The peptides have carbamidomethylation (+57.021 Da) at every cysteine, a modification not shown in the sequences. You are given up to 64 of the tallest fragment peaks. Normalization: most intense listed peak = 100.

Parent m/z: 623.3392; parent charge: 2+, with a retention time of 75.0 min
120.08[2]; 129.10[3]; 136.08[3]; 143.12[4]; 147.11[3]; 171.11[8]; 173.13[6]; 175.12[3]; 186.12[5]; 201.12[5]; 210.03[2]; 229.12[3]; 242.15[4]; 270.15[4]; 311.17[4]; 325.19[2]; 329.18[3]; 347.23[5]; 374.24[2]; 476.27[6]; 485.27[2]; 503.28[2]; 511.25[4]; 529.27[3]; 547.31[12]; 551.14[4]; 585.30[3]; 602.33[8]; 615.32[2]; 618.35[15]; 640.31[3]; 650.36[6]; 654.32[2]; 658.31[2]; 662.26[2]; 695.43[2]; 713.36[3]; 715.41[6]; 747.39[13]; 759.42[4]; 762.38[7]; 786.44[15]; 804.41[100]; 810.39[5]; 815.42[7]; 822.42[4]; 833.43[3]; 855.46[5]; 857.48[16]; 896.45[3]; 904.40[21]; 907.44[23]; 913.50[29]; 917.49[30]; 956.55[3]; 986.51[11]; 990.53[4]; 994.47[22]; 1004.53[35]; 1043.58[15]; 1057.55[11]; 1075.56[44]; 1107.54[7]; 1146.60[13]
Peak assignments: y1 (147.11), y3 (347.23), y4 (476.27), y5 (547.31), y6 (618.35), y7 (747.39), y8 (804.41), y9 (917.49), y10 (1004.53), y11 (1075.56), y12 (1146.60), b2 (171.11), b3 (242.15), b4 (329.18), y1-18 (129.10), y10-18 (986.51), y11-18 (1057.55), b4-18 (311.17), a2 (143.12), SL-28 internal (173.13), SL internal (201.12)
First choice: VAASLGEAAESLK, 0.99
PTMs: none | Formula: C53H92N14O20 | Error: +2.1 ppm | Bonds covered: 11 of 12 | From protein: Uncharacterized protein (BN1205_045230, V4ZLT7) | Protein positions: 1183-1195 | Precursor neutral mass: 1244.664 Da | Residues whose order the peaks leave open: S11-L12

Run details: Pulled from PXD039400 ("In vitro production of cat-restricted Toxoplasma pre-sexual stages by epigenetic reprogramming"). The study covers Homo sapiens and Toxoplasma gondii RH. Sample details: strain: RH AP2XII-1 mAID / AP2XI-2 mAID; material: infected human foreskin fibroblast cells; genotype: AP2XII-1 and AP2XI-2 conditional double knockdown (auxin-inducible degron); treatment: indole-3-acetic acid (AP2 depletion); time: 48 h; medium: DMEM with 10% fetal bovine serum. The proteins were cleaved with trypsin. MS used: Q Exactive HF.